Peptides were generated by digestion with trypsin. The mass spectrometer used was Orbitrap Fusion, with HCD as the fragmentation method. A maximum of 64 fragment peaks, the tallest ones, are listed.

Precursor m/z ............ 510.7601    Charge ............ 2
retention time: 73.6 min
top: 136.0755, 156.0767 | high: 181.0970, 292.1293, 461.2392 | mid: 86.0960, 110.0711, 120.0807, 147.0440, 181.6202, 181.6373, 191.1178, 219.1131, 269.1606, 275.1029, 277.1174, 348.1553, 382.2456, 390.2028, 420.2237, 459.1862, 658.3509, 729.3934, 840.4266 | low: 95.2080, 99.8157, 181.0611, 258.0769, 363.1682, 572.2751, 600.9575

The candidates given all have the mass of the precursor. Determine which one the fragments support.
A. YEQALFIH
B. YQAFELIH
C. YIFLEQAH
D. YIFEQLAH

Choice B, YQAFELIH. b and y ions with a match: 2 for A, 7 for B, 1 for C and 1 for D.

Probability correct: 99%
Fragment assignments:
86.0960: imm. L/I
110.0711: imm. H
120.0807: imm. F
136.0755: imm. Y
156.0767: y1
191.1178: internal-AF-CO
219.1131: internal-AF
269.1606: y2
275.1029: b2-NH3
277.1174: internal-FE
292.1293: b2
348.1553: internal-AFE
363.1682: b3
382.2456: y3
390.2028: internal-FEL
420.2237: y7-H2O^2
461.2392: internal-AFEL
658.3509: y5
729.3934: y6
840.4266: y7-NH3